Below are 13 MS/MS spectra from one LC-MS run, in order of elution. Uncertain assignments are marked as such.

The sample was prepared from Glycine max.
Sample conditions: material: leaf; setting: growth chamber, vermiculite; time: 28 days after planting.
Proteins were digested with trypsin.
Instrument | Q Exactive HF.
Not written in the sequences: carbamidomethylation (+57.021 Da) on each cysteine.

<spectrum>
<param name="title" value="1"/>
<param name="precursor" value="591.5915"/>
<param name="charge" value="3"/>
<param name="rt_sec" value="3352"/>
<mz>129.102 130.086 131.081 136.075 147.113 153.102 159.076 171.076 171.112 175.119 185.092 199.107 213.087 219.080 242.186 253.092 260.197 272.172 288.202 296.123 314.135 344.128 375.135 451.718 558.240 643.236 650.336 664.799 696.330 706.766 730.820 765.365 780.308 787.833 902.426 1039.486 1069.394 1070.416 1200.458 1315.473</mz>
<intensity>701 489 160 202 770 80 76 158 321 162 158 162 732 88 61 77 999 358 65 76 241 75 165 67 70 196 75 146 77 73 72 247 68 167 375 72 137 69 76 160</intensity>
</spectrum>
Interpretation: TPDMSAMHHDTSSDLK - almost certain
Elemental formula: C71H113N21O28S2; Monoisotopic mass: 1771.7505 Da; Stretches of unproven order: T1-P2, S5-M7, T11-D14
Interpreted peaks: 260.197 is y2, 147.113 is y1, 213.087 is internal PD, 129.102 is y1-H2O, 130.086 is y1-NH3, 902.426 is y8, 171.112 is a2, 765.365 is y7, 314.135 is b3, 787.833 is y14^2+, 199.107 is b2, 131.081 is internal SA-CO, 185.092 is internal PD-CO, 664.799 is y12^2+, 219.080 is internal MS, 253.092 is internal HD, 159.076 is internal SA, 296.123 is b3-H2O, 650.336 is y6, 344.128 is internal PDM, 1039.486 is y9, 451.718 is y8^2+, 242.186 is y2-H2O

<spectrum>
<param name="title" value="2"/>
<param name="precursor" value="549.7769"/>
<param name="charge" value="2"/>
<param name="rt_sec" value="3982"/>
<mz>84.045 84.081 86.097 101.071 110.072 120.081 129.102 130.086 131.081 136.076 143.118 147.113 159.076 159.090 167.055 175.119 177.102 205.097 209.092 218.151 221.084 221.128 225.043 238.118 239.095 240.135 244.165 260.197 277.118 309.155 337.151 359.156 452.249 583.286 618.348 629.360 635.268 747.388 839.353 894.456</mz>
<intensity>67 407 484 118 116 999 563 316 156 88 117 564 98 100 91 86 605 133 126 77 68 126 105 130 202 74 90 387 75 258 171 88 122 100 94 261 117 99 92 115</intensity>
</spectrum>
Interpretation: GFFEKDDIK - almost certain
Elemental formula: C51H75N11O16; Monoisotopic mass: 1097.5393 Da; Stretches of unproven order: G1-F2, K5-D7
Interpreted peaks: 120.081 is imm F, 177.102 is a2, 147.113 is y1, 129.102 is y1-H2O, 86.097 is imm L/I, 84.081 is imm K-NH3, 260.197 is y2, 130.086 is y1-NH3, 205.097 is b2, 894.456 is y7, 747.388 is y6, 618.348 is y5, 839.353 is b7, 359.156 is internal KDD, 277.118 is internal FE, 84.045 is imm E-H2O

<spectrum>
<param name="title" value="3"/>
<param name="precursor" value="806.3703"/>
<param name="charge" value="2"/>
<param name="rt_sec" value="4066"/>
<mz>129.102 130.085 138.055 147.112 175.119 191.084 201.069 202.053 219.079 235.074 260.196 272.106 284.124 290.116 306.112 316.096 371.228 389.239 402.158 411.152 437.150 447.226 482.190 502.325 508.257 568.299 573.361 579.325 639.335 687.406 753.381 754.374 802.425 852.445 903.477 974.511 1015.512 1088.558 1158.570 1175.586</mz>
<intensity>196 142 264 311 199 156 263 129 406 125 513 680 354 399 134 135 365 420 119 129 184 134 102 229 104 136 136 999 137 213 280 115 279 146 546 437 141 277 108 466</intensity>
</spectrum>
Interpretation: MSAM[Oxidation]SNATDNAIELK - almost certain
Elemental formula: C64H110N18O26S2; Monoisotopic mass: 1610.7280 Da; Stretches of unproven order: M1-S2
Interpreted peaks: 272.106 is b3-H2O, 903.477 is y8, 260.196 is y2, 1175.586 is y11, 974.511 is y9, 389.239 is y3, 219.079 is b2, 290.116 is b3, 371.228 is y3-H2O, 147.112 is y1, 802.425 is y7, 1088.558 is y10, 201.069 is b2-H2O, 502.325 is y4, 687.406 is y6, 129.102 is y1-H2O, 437.150 is b4, 191.084 is a2, 130.085 is y1-NH3, 573.361 is y5, 306.112 is internal SAM[Oxidation], 235.074 is internal M[Oxidation]S, 402.158 is internal NATD, 1158.570 is y11-NH3

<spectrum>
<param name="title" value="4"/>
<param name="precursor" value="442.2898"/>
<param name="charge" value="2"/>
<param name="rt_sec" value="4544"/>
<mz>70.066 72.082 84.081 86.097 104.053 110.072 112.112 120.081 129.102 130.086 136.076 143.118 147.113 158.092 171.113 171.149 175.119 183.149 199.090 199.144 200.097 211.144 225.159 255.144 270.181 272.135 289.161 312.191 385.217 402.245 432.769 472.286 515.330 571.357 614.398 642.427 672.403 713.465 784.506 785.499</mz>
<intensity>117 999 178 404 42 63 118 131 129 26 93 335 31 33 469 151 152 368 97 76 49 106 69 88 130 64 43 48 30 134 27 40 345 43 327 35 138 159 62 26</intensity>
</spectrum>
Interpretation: VAVVLLNR - almost certain
Elemental formula: C40H74N12O10; Monoisotopic mass: 882.5651 Da; Stretches of unproven order: none
Interpreted peaks: 72.082 is imm V, 171.113 is b2, 86.097 is imm L/I, 515.330 is y4, 143.118 is a2, 614.398 is y5, 713.465 is y6, 175.119 is y1, 171.149 is internal VV-CO, 402.245 is y3, 270.181 is b3, 199.144 is internal VV, 272.135 is y2-NH3, 784.506 is y7, 289.161 is y2, 158.092 is y1-NH3, 385.217 is y3-NH3

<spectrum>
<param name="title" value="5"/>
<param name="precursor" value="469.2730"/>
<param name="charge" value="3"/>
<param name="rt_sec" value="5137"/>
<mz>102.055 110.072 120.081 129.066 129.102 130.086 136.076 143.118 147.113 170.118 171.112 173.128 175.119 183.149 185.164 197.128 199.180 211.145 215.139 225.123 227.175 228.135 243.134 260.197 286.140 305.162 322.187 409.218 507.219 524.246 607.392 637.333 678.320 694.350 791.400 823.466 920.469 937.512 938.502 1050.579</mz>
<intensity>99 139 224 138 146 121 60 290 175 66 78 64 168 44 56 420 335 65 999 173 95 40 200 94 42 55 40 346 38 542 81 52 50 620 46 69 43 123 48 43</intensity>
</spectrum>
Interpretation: ILEINTDHPIIK - almost certain
Elemental formula: C64H108N16O19; Monoisotopic mass: 1404.7977 Da; Stretches of unproven order: E3-I4, T6-D7, H8-I10
Interpreted peaks: 199.180 is a2, 147.113 is y1, 129.102 is y1-H2O, 110.072 is imm H, 937.512 is y8, 130.086 is y1-NH3, 102.055 is imm E, 227.175 is b2, 260.197 is y2, 607.392 is y5, 823.466 is y7
Apparently also in the isolation window: EIGLDSFR (2+, m/z 468.74): 175.119 is y1, 243.134 is b2, 322.187 is y2, 409.218 is y3, 524.246 is y4, 637.333 is y5, 694.350 is y6

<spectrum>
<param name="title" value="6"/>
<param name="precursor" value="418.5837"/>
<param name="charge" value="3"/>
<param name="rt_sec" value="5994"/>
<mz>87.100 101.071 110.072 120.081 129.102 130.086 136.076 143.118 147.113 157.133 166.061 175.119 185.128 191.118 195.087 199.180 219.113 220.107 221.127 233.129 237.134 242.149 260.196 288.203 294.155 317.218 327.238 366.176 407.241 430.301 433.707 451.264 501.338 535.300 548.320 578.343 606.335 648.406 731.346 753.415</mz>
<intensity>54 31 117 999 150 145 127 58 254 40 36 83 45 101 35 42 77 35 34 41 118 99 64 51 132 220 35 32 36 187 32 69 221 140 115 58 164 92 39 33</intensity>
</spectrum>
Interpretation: VHGLAGAFALGIK - about even; VHGLAGAFALGLK - about even
I/L variants: identical fragment masses.
Interpreted peaks (first sequence): 120.081 is imm F, 147.113 is y1, 501.338 is y5, 317.218 is y3, 430.301 is y4, 606.335 is b7, 129.102 is y1-H2O, 130.086 is y1-NH3, 535.300 is b6, 294.155 is b3, 237.134 is b2, 110.072 is imm H, 191.118 is internal AF-CO, 242.149 is internal GLA, 648.406 is y6, 219.113 is internal AF, 260.196 is y2, 578.343 is a7, 185.128 is internal LA, 157.133 is internal LA-CO, 407.241 is b4, 195.087 is internal HG

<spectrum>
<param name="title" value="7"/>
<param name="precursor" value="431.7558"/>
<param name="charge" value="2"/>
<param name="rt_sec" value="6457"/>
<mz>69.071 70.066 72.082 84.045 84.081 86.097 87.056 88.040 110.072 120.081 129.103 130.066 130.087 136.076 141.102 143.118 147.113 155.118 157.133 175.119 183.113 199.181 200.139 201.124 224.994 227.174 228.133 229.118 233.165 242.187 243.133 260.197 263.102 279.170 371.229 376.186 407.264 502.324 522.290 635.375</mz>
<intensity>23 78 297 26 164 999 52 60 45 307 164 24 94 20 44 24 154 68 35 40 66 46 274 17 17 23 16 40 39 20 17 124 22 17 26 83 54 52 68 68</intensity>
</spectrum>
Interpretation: NILDFIK - less likely; NIIDFLK - less likely; NLLDFLK - less likely
I/L variants: identical fragment masses.
Interpreted peaks (first sequence): 86.097 is imm L/I, 120.081 is imm F, 200.139 is a2, 84.081 is imm K-NH3, 129.103 is y1-H2O, 147.113 is y1, 260.197 is y2, 130.087 is y1-NH3, 376.186 is internal LDF, 522.290 is y4, 635.375 is y5, 88.040 is imm D, 407.264 is y3, 87.056 is a1, 199.181 is internal IL-CO, 229.118 is internal LD, 227.174 is internal IL, 263.102 is internal DF, 242.187 is y2-H2O, 201.124 is internal LD-CO, 228.133 is b2

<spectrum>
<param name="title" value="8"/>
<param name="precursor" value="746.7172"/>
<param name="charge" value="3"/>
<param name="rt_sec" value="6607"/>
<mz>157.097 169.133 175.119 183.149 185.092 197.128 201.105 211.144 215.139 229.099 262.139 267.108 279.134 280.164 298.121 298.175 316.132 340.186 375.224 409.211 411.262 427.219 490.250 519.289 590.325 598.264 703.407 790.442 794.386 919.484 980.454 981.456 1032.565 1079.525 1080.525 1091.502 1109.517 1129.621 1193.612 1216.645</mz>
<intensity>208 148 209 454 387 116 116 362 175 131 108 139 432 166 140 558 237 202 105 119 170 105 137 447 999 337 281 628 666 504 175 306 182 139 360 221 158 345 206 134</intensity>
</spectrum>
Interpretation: IMEHSPVPMSPLESLASSAVR - highly likely
Elemental formula: C96H160N26O31S2; Monoisotopic mass: 2237.1184 Da; Stretches of unproven order: I1-S5, P6-V7, P8-M9, S17-V20
Interpreted peaks: 590.325 is y6, 794.386 is b7, 790.442 is y8, 919.484 is y9, 183.149 is internal PL-CO, 519.289 is y5, 211.144 is internal PL, 1129.621 is y11, 598.264 is b5, 703.407 is y7, 316.132 is internal PMS, 1091.502 is b10-H2O, 175.119 is y1, 340.186 is internal PLE, 1032.565 is y10, 1109.517 is b10, 169.133 is internal PV-CO, 298.121 is internal PMS-H2O, 267.108 is internal EH, 1216.645 is y12, 229.099 is internal PM, 201.105 is internal PM-CO, 197.128 is internal PV, 427.219 is internal SPLE
Apparently also in the isolation window: SPIIVFEDVDLDK (2+, m/z 745.39): 185.092 is b2, 262.139 is y2, 298.175 is b3, 375.224 is y3, 411.262 is b4, 490.250 is y4, 980.454 is y8, 1079.525 is y9

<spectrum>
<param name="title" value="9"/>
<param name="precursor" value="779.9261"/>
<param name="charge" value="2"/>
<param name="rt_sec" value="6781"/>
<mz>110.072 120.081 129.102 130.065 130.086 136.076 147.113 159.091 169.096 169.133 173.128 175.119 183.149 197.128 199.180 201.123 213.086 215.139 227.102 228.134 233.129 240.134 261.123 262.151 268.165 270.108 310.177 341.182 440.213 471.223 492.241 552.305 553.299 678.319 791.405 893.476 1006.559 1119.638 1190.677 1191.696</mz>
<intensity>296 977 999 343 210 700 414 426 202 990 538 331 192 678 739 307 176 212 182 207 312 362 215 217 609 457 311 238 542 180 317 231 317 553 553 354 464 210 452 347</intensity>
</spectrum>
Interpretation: GDPVAILNNIEIYK - almost certain
Elemental formula: C71H115N17O22; Monoisotopic mass: 1557.8403 Da; Stretches of unproven order: G1-P3, N8-I10, E11-I12
Interpreted peaks: 129.102 is y1-H2O, 136.076 is imm Y, 268.165 is internal PVA, 440.213 is b5, 1006.559 is y8, 270.108 is b3, 1190.677 is y10, 147.113 is y1, 893.476 is y7, 553.299 is b6, 310.177 is y2, 552.305 is y4, 1119.638 is y9, 130.086 is y1-NH3, 471.223 is internal NNIE

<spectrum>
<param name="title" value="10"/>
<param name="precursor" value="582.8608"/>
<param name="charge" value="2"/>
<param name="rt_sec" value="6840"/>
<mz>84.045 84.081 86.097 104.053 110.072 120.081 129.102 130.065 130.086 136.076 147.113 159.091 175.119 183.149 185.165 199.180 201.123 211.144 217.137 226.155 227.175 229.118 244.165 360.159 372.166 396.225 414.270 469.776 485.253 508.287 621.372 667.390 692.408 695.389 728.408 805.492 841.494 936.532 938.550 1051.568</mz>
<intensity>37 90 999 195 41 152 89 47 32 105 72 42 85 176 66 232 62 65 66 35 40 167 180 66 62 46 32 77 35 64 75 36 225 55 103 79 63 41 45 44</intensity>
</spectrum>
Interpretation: IIPLGQWLPK - almost certain
Elemental formula: C58H93N13O12; Monoisotopic mass: 1163.7067 Da; Stretches of unproven order: G5-L8
Interpreted peaks: 86.097 is imm L/I, 199.180 is a2, 244.165 is y2, 183.149 is internal IP-CO, 728.408 is y6, 84.081 is imm K-NH3, 129.102 is y1-H2O, 469.776 is y8^2+, 147.113 is y1, 211.144 is internal IP, 841.494 is y7, 372.166 is internal GQW, 695.389 is internal PLGQWL, 396.225 is internal PLGQ, 938.550 is y8, 159.091 is imm W, 227.175 is b2, 84.045 is imm Q-NH3, 226.155 is y2-H2O, 485.253 is internal LGQW, 130.086 is y1-NH3
Apparently also in the isolation window: IDMIALSFVR (2+, m/z 582.83): 175.119 is y1, 229.118 is b2, 360.159 is b3, 508.287 is y4, 621.372 is y5, 692.408 is y6, 805.492 is y7, 936.532 is y8

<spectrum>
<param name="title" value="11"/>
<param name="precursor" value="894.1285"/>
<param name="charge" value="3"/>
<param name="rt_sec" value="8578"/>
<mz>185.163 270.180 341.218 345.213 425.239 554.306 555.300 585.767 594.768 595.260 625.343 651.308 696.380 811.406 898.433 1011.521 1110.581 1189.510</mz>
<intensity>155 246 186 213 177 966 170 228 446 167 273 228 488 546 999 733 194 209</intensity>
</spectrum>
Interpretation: STDHLNSFASQLVAVVLSDAAPAGGPR - highly likely
Elemental formula: C116H186N34O39; Monoisotopic mass: 2679.3616 Da; Stretches of unproven order: S1-Q11, V13-V15, P22-R27
Interpreted peaks: 898.433 is y10, 554.306 is y6, 1011.521 is y11, 811.406 is y9, 696.380 is y8, 594.768 is b11^2+, 625.343 is y7, 270.180 is internal VAV, 651.308 is b12^2+, 585.767 is b11-H2O^2+, 1110.581 is y12, 341.218 is internal QLV

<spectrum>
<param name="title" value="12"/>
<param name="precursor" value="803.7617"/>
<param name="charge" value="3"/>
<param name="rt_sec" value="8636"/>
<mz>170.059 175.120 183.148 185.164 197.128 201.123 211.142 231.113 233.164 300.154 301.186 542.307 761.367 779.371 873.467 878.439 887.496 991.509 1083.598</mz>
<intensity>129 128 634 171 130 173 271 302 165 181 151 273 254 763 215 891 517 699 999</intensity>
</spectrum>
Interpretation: EGHNILDVIFTSPIENLAEVAK - about even
Interpreted peaks: 1083.598 is y10, 878.439 is b8, 779.371 is b7, 991.509 is b9, 183.148 is internal PI-CO, 542.307 is y10^2+, 211.142 is internal PI, 761.367 is b7-H2O, 873.467 is y8, 300.154 is internal AEV, 201.123 is y2-NH3

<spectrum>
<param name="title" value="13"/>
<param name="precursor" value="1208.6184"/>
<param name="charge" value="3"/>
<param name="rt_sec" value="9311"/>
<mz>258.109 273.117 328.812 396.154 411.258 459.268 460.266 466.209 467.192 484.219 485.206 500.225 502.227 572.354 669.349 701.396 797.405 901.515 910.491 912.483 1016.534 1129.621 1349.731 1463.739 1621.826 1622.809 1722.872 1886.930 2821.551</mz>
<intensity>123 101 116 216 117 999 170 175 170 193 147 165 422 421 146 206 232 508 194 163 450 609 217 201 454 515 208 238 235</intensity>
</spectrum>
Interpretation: QSQSAPLTVEEQIITIYTGTNGYLDSLEIGQVR - highly likely
Elemental formula: C158H255N41O56; Monoisotopic mass: 3622.8366 Da; Stretches of unproven order: Q1-A5, P6-V9, E10-Y17, G19-Y23, S26-L27, G30-R33
Interpreted peaks: 459.268 is y4, 1129.621 is y10, 901.515 is y8, 1621.826 is y15, 1016.534 is y9, 502.227 is b5, 572.354 is y5, 1722.872 is y16, 701.396 is y6, 484.219 is b5-H2O, 912.483 is b9, 485.206 is b5-NH3, 669.349 is internal PLTVEE, 258.109 is internal EQ, 411.258 is internal PLTV